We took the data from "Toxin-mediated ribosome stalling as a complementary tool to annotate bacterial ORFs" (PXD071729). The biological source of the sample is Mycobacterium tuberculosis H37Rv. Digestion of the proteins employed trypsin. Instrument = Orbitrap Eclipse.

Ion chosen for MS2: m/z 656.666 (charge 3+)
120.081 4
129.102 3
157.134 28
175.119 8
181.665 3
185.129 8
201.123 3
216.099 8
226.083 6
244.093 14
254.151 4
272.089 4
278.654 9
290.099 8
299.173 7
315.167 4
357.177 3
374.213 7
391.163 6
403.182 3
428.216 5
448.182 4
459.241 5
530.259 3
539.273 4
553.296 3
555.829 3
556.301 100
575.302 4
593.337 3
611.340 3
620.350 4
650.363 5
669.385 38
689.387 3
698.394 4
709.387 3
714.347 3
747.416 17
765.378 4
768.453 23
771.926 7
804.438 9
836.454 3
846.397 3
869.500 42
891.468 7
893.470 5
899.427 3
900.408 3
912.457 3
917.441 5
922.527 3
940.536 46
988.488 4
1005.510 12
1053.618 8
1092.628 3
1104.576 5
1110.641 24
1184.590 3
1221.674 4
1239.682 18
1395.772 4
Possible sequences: {"SSDLFSQVVNSGPGSFLAR": "firm"}
Mods: none | Formula: C86H134N24O29 | Calculated mass: 1966.9749 Da | Bond coverage: 10 of 18 | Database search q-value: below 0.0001 | From protein: 3-oxoacyl-[acyl-carrier-protein] reductase [NADH] (fabG4, I6Y778) | Location: 6-24 | Precursor neutral mass: 1966.976 Da
Matched peaks: y1 at 175.119 | y5 at 593.337 | y6 at 650.363 | y7 at 747.416 | y7++ at 374.213 | y8 at 804.438 | y9 at 891.468 | y10 at 1005.510 | y11 at 1104.576 | b3 at 290.099 | b4 at 403.182 | y10-NH3 at 988.488 | b3-H2O at 272.089 | b8-H2O at 846.397 | imm F at 120.081
Likely co-fragmented peptide: ALNEFGVEGLATVIPFHR/3 at m/z 657.36, with b2 at 185.129 | b3 at 299.173 | b4 at 428.216 | y4 at 556.301 | y5 at 669.385 | y6 at 768.453 | y7 at 869.500 | b9 at 917.441 | y8 at 940.536 | y9 at 1053.618 | y10 at 1110.641 | y11 at 1239.682 | y13 at 1395.772